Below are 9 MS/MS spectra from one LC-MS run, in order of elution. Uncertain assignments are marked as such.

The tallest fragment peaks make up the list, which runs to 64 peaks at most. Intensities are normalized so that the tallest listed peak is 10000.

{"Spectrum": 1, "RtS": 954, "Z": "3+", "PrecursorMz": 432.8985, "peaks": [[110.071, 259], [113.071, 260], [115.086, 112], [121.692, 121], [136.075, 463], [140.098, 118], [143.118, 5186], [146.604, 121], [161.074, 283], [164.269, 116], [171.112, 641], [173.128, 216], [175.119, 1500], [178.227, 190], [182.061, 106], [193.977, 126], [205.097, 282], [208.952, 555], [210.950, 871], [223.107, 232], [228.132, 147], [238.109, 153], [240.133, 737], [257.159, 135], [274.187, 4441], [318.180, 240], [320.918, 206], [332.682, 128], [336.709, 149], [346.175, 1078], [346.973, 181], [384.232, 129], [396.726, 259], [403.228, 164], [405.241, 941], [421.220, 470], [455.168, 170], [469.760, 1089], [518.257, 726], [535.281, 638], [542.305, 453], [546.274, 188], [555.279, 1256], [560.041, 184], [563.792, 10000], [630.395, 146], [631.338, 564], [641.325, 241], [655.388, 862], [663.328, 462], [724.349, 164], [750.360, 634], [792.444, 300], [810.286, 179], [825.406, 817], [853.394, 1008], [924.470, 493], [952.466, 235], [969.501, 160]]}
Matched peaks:
175.119 y1
274.187 y2
403.228 y3
336.709 y5++
405.241 y6++
469.760 y7++
535.281 y8++
563.792 y9++
171.112 b2
228.132 b3
257.159 y2-NH3
542.305 y4-NH3
655.388 y5-NH3
792.444 y6-NH3
396.726 y6-NH3++
555.279 y9-NH3++
143.118 a2
455.168 GMEH internal
110.071 H immonium
Top candidate: GLGMEHLREVR
Reliability: 99%
Lower-ranked matches: n/a
Precursor mass error: -2.4 ppm; Bond coverage: 8 of 10; Neutral mass: 1295.674 Da; Termini: one end was not made by the enzyme

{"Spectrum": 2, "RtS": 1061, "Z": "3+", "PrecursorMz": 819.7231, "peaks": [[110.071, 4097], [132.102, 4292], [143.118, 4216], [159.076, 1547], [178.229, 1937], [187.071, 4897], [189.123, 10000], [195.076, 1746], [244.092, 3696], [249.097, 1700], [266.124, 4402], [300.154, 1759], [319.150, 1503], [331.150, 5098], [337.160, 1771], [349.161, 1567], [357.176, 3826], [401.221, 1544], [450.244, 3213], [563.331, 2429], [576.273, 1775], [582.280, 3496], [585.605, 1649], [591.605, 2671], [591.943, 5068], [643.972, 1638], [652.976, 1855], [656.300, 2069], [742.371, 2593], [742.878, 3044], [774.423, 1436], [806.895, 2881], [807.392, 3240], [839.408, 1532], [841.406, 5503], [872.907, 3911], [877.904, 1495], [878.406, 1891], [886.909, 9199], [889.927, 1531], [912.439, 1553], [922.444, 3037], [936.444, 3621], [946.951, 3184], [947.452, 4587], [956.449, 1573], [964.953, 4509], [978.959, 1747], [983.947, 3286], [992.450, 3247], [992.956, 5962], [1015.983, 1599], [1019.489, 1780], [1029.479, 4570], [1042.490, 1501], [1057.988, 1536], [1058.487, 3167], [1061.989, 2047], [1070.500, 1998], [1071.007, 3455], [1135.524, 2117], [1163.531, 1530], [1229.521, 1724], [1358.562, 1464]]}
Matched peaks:
132.102 y1
189.123 y2
349.161 b3
774.423 b7
912.439 b16++
992.450 b17++
1070.500 b19++
1163.531 b21++
300.154 y3-H2O
357.176 y4-H2O
195.076 b2-NH3
331.150 b3-H2O
839.408 b15-NH3++
983.947 b17-NH3++
1061.989 b19-NH3++
244.092 GEG internal
337.160 HQA internal
450.244 HQAL internal
110.071 H immonium
992.956 b17++ M+1
1071.007 b19++ M+1
Top candidate: NPHQALLHTANRPEDEC[Carbamidomethyl]VGEGL
Reliability: 90%
Lower-ranked matches: n/a
Precursor mass error: -1.1 ppm; Bond coverage: 7 of 21; Neutral mass: 2456.147 Da; Termini: one end was not made by the enzyme

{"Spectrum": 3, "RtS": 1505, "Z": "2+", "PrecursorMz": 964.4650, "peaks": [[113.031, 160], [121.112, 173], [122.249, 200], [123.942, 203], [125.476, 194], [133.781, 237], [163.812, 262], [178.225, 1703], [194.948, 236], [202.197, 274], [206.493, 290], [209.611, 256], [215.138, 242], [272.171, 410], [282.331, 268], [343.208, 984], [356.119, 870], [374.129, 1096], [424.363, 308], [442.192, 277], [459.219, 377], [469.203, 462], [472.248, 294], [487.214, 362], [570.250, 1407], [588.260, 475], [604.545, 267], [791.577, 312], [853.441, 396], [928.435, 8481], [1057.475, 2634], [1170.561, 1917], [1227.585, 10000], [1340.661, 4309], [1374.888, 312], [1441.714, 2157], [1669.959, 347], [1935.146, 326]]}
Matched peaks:
272.171 y2
343.208 y3
472.248 y4
928.435 y8
1057.475 y9
1170.561 y10
1227.585 y11
1340.661 y12
1441.714 y13
374.129 b5
487.214 b6
588.260 b7
356.119 b5-H2O
469.203 b6-H2O
570.250 b7-H2O
853.441 b10-H2O
459.219 a6
215.138 LT internal
Top candidate: SGGGDLTLGLEPSE[Methyl]EEAPR
Reliability: 40%
Lower-ranked matches: SGGGDLTLGLEPSEE[Methyl]EAPR (confidence 40%); other (confidence 20%)
Neutral mass: 1926.915 Da

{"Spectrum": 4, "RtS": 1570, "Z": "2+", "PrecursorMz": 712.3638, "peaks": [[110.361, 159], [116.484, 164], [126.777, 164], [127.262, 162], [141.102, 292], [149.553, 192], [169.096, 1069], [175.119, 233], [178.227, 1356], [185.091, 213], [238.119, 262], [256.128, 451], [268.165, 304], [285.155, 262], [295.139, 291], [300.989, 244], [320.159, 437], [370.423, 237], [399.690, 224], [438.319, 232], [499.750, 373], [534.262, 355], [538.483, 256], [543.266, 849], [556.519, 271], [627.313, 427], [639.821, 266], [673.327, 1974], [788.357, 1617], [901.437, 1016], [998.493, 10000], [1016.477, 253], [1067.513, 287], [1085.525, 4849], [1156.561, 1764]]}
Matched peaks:
175.119 y1
673.327 y5
788.357 y6
901.437 y7
998.493 y8
499.750 y8++
1085.525 y9
543.266 y9++
1156.561 y10
627.313 y11++
268.165 b3
1067.513 y9-H2O
534.262 y9-H2O++
141.102 PA-CO internal
169.096 PA internal
185.091 SP internal
238.119 PAS-H2O internal
256.128 PAS internal
Top candidate: LGPASPLDSTFYR
Reliability: 99%
Lower-ranked matches: n/a
Precursor mass error: -0.9 ppm; Bond coverage: 8 of 12; Neutral mass: 1422.713 Da; Termini: one end was not made by the enzyme

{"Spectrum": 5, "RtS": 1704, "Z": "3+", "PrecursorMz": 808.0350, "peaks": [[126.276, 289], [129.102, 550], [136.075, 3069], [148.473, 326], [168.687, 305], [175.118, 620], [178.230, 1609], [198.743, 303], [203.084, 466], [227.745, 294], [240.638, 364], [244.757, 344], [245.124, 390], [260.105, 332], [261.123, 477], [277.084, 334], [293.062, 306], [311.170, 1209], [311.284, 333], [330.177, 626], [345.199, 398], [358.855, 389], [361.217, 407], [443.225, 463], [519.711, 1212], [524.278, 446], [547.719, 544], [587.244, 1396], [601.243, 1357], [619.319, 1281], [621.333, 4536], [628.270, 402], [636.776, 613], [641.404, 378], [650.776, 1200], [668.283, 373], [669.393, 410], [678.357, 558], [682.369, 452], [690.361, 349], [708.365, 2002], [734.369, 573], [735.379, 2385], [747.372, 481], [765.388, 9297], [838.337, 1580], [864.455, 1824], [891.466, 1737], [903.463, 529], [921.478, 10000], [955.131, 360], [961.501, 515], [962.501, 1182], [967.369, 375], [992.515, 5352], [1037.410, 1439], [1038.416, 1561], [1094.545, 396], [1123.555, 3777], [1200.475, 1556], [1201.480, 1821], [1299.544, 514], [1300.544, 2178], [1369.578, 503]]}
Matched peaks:
175.118 y1
361.217 y3
524.278 y4
621.333 y5
311.170 y5++
708.365 y6
765.388 y7
864.455 y8
921.478 y9
992.515 y10
1123.555 y11
443.225 b4
669.393 b6
1037.410 b9
1200.475 b10
1299.544 b11
245.124 y2-NH3
690.361 y6-H2O
747.372 y7-H2O
903.463 y9-H2O
203.084 MA internal
260.105 MAG internal
261.123 PY internal
136.075 Y immonium
1038.416 b9 M+1
1201.480 b10 M+1
Top candidate: ANKEILDEAYVMAGVGSPYVSR plus an iron(III) ion in place of three protons (+52.911 Da), site not determined
Reliability: 90%
Lower-ranked matches: n/a
Neutral mass: 2421.083 Da

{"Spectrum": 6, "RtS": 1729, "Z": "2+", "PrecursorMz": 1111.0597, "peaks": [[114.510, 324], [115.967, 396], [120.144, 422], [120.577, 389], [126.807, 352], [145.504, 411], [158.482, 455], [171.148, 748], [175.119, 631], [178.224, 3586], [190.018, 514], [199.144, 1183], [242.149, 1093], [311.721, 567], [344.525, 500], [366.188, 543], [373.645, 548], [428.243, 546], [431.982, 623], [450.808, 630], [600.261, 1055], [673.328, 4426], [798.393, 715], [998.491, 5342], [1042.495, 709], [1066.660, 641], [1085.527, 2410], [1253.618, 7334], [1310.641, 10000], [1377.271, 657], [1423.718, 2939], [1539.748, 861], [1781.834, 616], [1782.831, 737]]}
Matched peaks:
175.119 y1
673.328 y5
998.491 y8
1085.527 y9
1253.618 y11
1310.641 y12
1423.718 y13
1781.834 y16
199.144 b2
798.393 b7
171.148 a2
242.149 IQ internal
1782.831 y16 M+1
Top candidate: VVIQNEDLGPASPLDSTFYR
Reliability: 90%
Lower-ranked matches: n/a
Precursor mass error: -0.6 ppm; Bond coverage: 9 of 19; Neutral mass: 2220.105 Da; Termini: one end was not made by the enzyme

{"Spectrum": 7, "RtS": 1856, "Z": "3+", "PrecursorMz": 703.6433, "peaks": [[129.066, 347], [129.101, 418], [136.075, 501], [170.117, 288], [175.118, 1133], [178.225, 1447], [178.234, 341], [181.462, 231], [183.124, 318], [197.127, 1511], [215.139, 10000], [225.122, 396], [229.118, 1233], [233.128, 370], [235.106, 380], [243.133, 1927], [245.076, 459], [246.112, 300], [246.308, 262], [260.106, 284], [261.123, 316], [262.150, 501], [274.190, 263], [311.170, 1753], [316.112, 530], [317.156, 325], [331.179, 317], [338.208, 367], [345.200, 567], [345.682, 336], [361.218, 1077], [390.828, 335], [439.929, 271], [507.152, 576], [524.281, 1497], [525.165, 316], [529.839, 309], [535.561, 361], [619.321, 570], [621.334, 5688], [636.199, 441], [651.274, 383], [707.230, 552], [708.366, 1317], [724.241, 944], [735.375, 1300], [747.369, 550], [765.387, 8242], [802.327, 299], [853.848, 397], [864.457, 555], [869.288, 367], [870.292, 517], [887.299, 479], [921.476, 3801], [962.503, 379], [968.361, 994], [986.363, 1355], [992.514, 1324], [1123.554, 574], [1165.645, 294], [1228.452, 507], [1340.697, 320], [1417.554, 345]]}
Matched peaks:
175.118 y1
262.150 y2
361.218 y3
524.281 y4
621.334 y5
311.170 y5++
708.366 y6
765.387 y7
864.457 y8
921.476 y9
992.514 y10
1123.554 y11
243.133 b2
724.241 b6
887.299 b7
986.363 b8
345.682 y6-H2O++
225.122 b2-H2O
338.208 b3-H2O
869.288 b7-H2O
968.361 b8-H2O
215.139 a2
129.066 AG internal
233.128 PY-CO internal
235.106 AY internal
260.106 MAG internal
261.123 PY internal
136.075 Y immonium
Top candidate: EILDEAYVMAGVGSPYVSR with an iron(III) ion in place of three protons (+52.911 Da) (unlocalised)
Reliability: 90%
Lower-ranked matches: n/a
Neutral mass: 2107.908 Da

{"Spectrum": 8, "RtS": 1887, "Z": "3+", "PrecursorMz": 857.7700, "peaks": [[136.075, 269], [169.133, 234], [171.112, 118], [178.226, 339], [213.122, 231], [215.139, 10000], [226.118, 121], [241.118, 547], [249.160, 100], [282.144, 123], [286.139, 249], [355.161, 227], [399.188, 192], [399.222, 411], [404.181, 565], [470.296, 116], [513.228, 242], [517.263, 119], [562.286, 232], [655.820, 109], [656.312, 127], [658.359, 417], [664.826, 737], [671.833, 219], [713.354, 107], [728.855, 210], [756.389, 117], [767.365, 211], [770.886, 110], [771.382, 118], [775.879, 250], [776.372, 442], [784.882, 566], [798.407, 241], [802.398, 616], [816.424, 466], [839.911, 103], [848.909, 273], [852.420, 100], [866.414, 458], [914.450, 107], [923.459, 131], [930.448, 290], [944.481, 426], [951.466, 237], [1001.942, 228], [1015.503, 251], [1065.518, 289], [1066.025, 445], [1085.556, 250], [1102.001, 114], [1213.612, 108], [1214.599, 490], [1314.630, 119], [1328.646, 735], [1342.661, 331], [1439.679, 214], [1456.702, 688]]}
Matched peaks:
215.139 y2
226.118 b3
944.481 b10
1213.612 b13
1342.661 b14
671.833 b14++
1456.702 b15
728.855 b15++
848.909 b17++
930.448 b18++
1015.503 b20++
1439.679 b15-NH3
839.911 b17-H2O++
171.112 LG internal
213.122 PE[Methyl]-CO internal
241.118 PE[Methyl] internal
282.144 PPS internal
286.139 PST internal
355.161 NPE[Methyl] internal
399.188 PTAE internal
399.222 LGLD internal
404.181 PE[Methyl]Y internal
513.228 PTAEN internal
517.263 PE[Methyl]YL internal
136.075 Y immonium
Top candidate: GAPPSTFKGTPTAENPE[Methyl]YLGLDVPV
Reliability: 40%
Lower-ranked matches: other (confidence 60%)
Neutral mass: 2570.288 Da

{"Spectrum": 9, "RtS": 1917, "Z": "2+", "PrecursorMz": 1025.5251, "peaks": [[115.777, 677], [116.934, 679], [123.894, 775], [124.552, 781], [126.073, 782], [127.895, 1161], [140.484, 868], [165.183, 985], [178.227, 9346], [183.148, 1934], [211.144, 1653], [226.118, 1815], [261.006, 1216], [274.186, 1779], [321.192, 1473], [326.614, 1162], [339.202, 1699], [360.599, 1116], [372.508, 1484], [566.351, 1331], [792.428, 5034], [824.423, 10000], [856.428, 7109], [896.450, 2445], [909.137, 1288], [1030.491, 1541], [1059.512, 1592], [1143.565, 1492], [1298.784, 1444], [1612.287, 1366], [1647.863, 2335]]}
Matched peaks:
1030.491 y8
1143.565 y9
856.428 y14++
211.144 b2
339.202 b3
321.192 b3-H2O
183.148 a2
Top candidate: LPQPPIC[Carbamidomethyl]TIDVYM[Dioxidation]IMVK
Reliability: 20%
Lower-ranked matches: LPQPPIC[Carbamidomethyl]TIDVYMIM[Dioxidation]VK (confidence 20%); other (confidence 60%)
Neutral mass: 2049.036 Da

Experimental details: This one is from Homo sapiens. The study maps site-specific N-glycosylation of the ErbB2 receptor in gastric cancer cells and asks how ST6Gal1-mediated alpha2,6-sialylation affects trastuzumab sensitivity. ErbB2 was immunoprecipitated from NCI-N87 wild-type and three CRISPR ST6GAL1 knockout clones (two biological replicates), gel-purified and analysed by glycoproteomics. Experimental condition: material: ErbB2 immunoprecipitate, gel band. The digestion used trypsin. The fragmentation method was HCD, and the measurements were made on Orbitrap Fusion.